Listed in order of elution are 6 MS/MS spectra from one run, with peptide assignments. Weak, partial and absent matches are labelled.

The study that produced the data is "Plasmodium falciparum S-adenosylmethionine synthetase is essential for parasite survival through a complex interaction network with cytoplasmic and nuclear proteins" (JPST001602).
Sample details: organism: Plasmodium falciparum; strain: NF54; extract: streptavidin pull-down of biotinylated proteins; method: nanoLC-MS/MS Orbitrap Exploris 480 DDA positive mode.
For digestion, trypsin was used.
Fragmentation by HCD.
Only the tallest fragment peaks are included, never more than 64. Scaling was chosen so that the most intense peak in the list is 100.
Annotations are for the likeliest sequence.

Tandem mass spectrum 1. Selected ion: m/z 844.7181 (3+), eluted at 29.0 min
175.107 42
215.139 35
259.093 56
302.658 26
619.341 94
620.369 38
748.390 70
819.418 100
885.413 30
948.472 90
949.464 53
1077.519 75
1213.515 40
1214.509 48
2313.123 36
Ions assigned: 175.107 [a2], 259.093 [int. EE], 619.341 [y6], 748.390 [y7], 819.418 [y8], 948.472 [y9], 1077.519 [y10], 1213.515 [b10], 1214.509 [b10 iso1]
Rank 1: TTDNTYKEMEELEEAEGTSNLK - 90%

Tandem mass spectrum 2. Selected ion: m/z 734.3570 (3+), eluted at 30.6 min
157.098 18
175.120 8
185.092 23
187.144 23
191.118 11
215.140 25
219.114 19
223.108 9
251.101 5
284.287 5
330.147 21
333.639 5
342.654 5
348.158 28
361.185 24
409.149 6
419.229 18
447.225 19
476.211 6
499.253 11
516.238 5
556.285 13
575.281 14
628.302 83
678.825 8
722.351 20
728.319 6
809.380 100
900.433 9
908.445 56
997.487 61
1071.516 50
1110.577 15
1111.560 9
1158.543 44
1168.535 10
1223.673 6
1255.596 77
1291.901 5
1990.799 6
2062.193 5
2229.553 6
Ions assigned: 191.118 [a2], 219.114 [b2], 419.229 [y4], 499.253 [y9^2], 556.285 [y5], 575.281 [b5], 900.433 [y8], 997.487 [y9], 1110.577 [y10], 1223.673 [y11]
Rank 1: FAIENNC(cam)EILPC(cam)ALHGTNK - 85%; else anything else - 15%

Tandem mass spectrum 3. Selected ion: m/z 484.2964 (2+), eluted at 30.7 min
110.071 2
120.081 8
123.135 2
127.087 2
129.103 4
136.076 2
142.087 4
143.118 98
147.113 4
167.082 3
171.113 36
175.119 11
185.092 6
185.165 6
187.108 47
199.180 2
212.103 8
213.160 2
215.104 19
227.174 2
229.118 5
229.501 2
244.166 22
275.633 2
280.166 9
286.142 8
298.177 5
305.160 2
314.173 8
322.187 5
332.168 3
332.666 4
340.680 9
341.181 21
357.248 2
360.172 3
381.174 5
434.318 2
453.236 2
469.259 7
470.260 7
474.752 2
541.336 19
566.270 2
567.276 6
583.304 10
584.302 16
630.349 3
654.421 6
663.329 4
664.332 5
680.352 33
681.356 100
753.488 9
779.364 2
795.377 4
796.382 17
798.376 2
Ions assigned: 129.103 [y1-H2O], 147.113 [y1], 187.108 [a2], 215.104 [b2], 244.166 [y2], 280.166 [int. IPS-H2O], 298.177 [int. IPS], 314.173 [b3], 357.248 [y3], 541.336 [y5], 654.421 [y6], 753.488 [y7]
Rank 1: DVVIPSIPK - 99%
Likely also present: GLDPNFFR (2+), giving 171.113 [b2], 175.119 [y1], 286.142 [b3], 322.187 [y2], 469.259 [y3], 583.304 [y4], 680.352 [y5], 795.377 [y6]

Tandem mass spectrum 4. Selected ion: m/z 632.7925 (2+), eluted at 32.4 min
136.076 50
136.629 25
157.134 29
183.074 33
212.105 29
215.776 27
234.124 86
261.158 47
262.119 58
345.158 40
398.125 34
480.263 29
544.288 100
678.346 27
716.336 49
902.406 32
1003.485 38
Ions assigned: 234.124 [a2], 261.158 [y2], 262.119 [b2], 345.158 [b3-H2O], 544.288 [y4], 716.336 [y6]
Rank 1: NFTWGDPWNK - 99%

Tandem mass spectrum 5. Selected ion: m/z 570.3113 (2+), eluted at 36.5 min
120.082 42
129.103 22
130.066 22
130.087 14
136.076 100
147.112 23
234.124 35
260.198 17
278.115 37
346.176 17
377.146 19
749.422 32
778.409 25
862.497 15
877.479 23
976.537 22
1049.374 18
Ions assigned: 120.082 [imm F], 129.103 [y1-H2O], 130.087 [y1-NH3], 136.076 [imm Y], 147.112 [y1], 260.198 [y2], 278.115 [b2], 377.146 [int. FND], 749.422 [y6], 862.497 [y7], 976.537 [y8]
Rank 1: YNIFNDIIK - 99%

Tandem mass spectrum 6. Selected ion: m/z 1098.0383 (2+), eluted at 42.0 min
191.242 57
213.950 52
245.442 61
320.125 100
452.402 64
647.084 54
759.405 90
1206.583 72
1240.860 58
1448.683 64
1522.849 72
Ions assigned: 320.125 [b3], 759.405 [y7], 1206.583 [y11], 1448.683 [y13]
Rank 1: DGFISLNELNDAFAQNLDAK - 60%; else anything else - 40%